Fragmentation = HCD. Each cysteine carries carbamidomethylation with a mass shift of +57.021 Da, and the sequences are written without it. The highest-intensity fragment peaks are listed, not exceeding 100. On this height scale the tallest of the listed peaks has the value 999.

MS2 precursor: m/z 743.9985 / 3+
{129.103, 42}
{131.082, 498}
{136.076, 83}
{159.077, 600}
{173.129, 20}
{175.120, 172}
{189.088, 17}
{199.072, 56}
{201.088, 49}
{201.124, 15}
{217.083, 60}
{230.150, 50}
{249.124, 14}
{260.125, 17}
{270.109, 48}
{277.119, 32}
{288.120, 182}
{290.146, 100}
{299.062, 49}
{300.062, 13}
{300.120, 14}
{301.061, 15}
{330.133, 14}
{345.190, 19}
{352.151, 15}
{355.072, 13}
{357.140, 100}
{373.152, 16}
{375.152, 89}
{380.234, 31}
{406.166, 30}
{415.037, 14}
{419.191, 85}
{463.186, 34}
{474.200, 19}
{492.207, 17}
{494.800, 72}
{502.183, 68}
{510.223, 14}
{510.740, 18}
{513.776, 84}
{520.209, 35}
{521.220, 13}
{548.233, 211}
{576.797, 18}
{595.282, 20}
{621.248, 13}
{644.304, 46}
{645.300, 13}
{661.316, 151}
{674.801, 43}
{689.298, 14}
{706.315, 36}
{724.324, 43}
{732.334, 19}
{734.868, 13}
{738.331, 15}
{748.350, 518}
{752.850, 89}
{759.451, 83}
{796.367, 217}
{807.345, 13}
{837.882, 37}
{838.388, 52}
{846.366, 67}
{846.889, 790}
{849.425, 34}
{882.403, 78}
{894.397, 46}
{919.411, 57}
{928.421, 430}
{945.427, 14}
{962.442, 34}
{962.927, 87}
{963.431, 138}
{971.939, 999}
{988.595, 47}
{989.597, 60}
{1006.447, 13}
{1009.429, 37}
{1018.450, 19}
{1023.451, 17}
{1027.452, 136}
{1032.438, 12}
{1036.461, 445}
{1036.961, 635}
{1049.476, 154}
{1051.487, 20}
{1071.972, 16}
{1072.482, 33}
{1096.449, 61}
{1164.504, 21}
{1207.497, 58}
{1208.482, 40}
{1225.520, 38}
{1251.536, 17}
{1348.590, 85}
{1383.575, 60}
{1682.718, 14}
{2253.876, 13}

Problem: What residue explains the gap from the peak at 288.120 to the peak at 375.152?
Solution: Delta = 87.032; match: serine (S) (residue mass 87.032).

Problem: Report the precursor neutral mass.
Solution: It is 2228.974 Da, since (m/z − 1.00728) × 3 gives that value.

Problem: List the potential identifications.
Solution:
#1 SAESYTSRPSDSDVSLEEDR (firm, 99%)

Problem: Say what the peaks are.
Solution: 175.120 (y1) | 290.146 (y2) | 419.191 (y3) | 548.233 (y4) | 661.316 (y5) | 748.350 (y6) | 962.442 (y8) | 1049.476 (y9) | 1164.504 (y10) | 1251.536 (y11) | 1348.590 (y12) | 674.801 (y12^2+) | 752.850 (y13^2+) | 796.367 (y14^2+) | 846.889 (y15^2+) | 928.421 (y16^2+) | 971.939 (y17^2+) | 1036.461 (y18^2+) | 1071.972 (y19^2+) | 159.077 (b2) | 288.120 (b3) | 375.152 (b4) | 882.403 (b8) | 1383.575 (b13) | 945.427 (y8-NH3) | 837.882 (y15-H2O^2+) | 919.411 (y16-H2O^2+) | 962.927 (y17-H2O^2+) | 963.431 (y17-NH3^2+) | 1027.452 (y18-H2O^2+) | 270.109 (b3-H2O) | 357.140 (b4-H2O) | 520.209 (b5-H2O) | 621.248 (b6-H2O) | 131.082 (a2) | 260.125 (a3) | 173.129 (internal SL-CO) | 189.088 (internal TS) | 199.072 (internal ES-H2O) | 201.088 (internal AE) | 201.124 (internal SL) | 217.083 (internal ES) | 300.120 (internal PSD) | 345.190 (internal TSR) | 352.151 (internal SYT) | 502.183 (internal PSDSD) | 136.076 (imm(Y)) | 838.388 (y15-H2O^2+ isotope) | 1036.961 (y18^2+ isotope) | 1072.482 (y19^2+ isotope)

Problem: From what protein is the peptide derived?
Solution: Voltage-dependent L-type calcium channel subunit beta-1 (CACNB1, Q02641), residues 59 to 78.

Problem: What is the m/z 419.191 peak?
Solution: Identity of m/z 419.191: y3 - the last 3 residues (EDR), charge 1+.

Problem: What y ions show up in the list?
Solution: y1, y2, y3, y4, y5, y6, y8, y9, y10, y11, y12, y13, y14, y15, y16, y17, y18 and y19.